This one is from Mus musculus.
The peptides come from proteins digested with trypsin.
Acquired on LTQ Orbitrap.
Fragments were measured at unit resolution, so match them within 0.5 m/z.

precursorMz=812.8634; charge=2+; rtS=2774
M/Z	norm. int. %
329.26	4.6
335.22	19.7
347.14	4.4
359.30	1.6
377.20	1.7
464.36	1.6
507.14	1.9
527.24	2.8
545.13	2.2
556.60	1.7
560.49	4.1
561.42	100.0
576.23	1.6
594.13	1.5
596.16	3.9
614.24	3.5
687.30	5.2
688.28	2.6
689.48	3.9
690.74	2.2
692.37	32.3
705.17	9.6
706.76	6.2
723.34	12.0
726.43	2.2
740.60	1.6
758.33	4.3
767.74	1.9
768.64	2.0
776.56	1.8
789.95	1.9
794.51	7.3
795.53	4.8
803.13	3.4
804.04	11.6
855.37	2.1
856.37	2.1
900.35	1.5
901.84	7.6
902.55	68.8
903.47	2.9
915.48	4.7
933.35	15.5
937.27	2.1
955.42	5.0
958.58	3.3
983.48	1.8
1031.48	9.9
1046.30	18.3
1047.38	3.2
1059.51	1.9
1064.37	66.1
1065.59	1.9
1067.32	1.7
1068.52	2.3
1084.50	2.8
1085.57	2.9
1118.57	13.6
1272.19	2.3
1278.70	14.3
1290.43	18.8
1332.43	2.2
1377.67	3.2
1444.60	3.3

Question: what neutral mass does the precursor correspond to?
From (m/z − 1.00728) × 2 we get 1623.712 Da.

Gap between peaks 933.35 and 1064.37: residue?
The observed gap, 131.02, agrees with the residue mass of methionine (M), 131.04.

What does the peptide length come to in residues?
Peptide length = 14 residues.

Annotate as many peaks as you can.
335.22 y3; 561.42 y5; 692.37 y6; 902.55 y8; 1031.48 y9; 1118.57 y10; 1278.70 y11; 1377.67 y12; 689.48 y12^2; 347.14 b3; 723.34 b6; 933.35 b8; 1064.37 b9; 1290.43 b11; 1444.60 b13; 329.26 b3-H2O; 705.17 b6-H2O; 915.48 b8-H2O; 1046.30 b9-H2O; 804.04 p-H2O^2; 903.47 y8+i; 1047.38 b9-H2O+i

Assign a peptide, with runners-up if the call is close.
C[Carbamidomethyl]SVC[Carbamidomethyl]SEPIMPEPGR[Label:13C(6)]
Certainty: confident
Other contenders: none

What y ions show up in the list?
y3, y5, y6, y8, y9, y10, y11 and y12.

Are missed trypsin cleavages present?
No site was missed.